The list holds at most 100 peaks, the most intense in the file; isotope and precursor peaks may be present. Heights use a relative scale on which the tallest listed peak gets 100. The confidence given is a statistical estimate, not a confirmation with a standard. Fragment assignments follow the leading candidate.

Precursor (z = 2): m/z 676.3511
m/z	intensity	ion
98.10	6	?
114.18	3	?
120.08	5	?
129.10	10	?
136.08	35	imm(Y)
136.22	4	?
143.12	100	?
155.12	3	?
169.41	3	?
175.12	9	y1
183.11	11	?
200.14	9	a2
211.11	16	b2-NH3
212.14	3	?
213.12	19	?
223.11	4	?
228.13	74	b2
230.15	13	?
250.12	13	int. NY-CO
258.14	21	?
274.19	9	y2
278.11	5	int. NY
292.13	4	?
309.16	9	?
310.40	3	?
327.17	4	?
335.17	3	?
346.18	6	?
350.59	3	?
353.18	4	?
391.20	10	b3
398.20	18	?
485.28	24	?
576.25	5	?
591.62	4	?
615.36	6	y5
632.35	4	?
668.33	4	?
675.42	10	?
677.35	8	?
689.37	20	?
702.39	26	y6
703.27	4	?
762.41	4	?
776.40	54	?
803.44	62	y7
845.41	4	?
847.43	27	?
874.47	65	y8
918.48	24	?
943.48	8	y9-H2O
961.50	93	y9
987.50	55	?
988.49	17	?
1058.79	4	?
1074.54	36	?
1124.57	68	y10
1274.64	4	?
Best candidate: LNYSATSNNIVR (0.99)
Chemical formula: C57H94N18O20 | Theoretical neutral mass: 1350.6892 Da | Measured neutral mass: 1350.688 Da

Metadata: Sample species: Flavobacterium johnsoniae. Proteins were subjected to digestion with trypsin. Acquisition instrument: Q Exactive Plus. The peak lists were processed by MaxQuant, which moves fragments of known charge to their 1+ m/z.